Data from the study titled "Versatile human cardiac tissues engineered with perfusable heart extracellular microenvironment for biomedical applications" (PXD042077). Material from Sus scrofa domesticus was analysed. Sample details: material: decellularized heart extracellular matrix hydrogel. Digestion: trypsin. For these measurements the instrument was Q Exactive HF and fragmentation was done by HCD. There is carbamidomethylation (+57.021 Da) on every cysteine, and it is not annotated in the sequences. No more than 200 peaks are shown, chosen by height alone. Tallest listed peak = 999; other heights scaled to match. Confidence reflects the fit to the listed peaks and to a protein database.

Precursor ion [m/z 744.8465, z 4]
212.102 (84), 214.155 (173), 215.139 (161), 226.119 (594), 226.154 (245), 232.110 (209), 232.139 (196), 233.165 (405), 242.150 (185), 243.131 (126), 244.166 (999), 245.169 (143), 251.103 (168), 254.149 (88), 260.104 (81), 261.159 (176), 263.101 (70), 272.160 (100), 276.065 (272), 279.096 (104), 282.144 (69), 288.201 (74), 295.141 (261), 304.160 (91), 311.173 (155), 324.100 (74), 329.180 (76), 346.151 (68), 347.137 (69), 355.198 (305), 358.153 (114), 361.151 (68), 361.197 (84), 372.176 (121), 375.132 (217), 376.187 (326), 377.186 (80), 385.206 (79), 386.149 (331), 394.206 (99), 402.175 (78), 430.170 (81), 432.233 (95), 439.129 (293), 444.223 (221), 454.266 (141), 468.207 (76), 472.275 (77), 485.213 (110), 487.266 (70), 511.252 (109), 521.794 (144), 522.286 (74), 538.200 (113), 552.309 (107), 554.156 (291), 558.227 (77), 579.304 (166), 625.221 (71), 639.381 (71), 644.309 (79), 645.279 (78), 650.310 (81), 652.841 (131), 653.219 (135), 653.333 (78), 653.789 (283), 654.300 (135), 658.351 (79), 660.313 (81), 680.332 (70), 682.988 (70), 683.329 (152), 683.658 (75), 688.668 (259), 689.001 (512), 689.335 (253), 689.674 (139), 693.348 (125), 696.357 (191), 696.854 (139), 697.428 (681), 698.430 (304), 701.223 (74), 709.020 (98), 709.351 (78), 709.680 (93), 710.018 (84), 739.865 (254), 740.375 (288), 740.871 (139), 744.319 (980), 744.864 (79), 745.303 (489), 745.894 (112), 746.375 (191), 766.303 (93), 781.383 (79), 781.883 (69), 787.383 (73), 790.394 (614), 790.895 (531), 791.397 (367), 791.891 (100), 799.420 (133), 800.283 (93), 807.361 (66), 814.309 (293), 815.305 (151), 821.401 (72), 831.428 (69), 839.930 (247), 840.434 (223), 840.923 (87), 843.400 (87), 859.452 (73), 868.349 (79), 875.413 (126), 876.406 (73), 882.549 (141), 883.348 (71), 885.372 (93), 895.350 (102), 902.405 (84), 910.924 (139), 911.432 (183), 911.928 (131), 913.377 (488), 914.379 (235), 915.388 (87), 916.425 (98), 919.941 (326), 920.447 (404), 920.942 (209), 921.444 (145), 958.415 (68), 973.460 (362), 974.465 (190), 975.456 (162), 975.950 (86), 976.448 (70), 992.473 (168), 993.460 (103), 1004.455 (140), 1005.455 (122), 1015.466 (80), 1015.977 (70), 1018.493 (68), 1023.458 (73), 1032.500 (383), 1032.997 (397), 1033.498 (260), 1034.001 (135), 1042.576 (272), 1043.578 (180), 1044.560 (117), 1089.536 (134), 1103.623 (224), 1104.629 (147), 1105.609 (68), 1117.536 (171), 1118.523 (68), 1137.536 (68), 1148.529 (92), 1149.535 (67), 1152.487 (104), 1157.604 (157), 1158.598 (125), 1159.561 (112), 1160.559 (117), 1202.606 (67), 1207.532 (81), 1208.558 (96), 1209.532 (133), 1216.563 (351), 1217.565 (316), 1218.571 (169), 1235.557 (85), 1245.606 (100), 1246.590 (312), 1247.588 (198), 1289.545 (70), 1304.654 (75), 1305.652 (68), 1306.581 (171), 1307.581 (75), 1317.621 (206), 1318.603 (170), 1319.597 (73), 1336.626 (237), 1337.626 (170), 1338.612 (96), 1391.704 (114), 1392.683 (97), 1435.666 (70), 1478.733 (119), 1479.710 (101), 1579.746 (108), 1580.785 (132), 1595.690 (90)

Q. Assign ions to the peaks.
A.
  244.166 y_2 +PK
  472.275 y_4 +VE
  697.428 y_6 +PK
  882.549 y_8 +GK
  1042.576 y_9 +C
  521.794 y_9^2
  1157.604 y_10 +D
  579.304 y_10^2
  1304.654 y_11 +F
  652.841 y_11^2
  1391.704 y_12 +S
  696.357 y_12^2
  1478.733 y_13 +S
  739.865 y_13^2
  790.394 y_14^2 +T
  839.930 y_15^2 +V
  919.941 y_16^2 +C
  1032.500 y_18^2 +PQ
  688.668 y_18^3
  261.159 b_2 +LF
  376.187 b_3 +D
  814.309 b_6 +YCD
  913.377 b_7 +V
  226.154 y_2-18
  355.198 y_3-18
  454.266 y_4-18
  781.383 y_14-18^2
  911.432 y_16-17^2
  975.456 y_17-17^2
  233.165 a_2
  375.132 internal CDV
  386.149 internal PQC
  439.129 internal DYC
  538.200 internal YCDV
  554.156 internal DYCD
  245.169 y_2 isotope
  689.001 y_18^3 isotope
  689.335 y_18^3 2nd isotope
  689.674 y_18^3 3rd isotope
  696.854 y_12^2 isotope
  698.430 y_6 isotope
  781.883 y_14-18^2 isotope
  790.895 y_14^2 isotope
  791.397 y_14^2 2nd isotope
  791.891 y_14^2 3rd isotope
  840.434 y_15^2 isotope
  911.928 y_16-17^2 isotope
  914.379 b_7 isotope
  915.388 b_7 2nd isotope
  920.447 y_16^2 isotope
  920.942 y_16^2 2nd isotope
  921.444 y_16^2 3rd isotope
  975.950 y_17-17^2 isotope
  976.448 y_17-17^2 2nd isotope
  1032.997 y_18^2 isotope
  1033.498 y_18^2 2nd isotope
  1034.001 y_18^2 3rd isotope
  1043.578 y_9 isotope
  1158.598 y_10 isotope
  1305.652 y_11 isotope

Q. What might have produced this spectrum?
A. LFDYCDVPQCVTSSFDCGKPKVEPK
Match confidence: 99%
Probable co-eluting peptide: IEELEEEIEAER, charge 2, m/z 744.86; its peaks: y_2 304.160, b_3 372.176, y_7 875.413, y_8 1004.455, y_9 1117.536, y_10 1246.590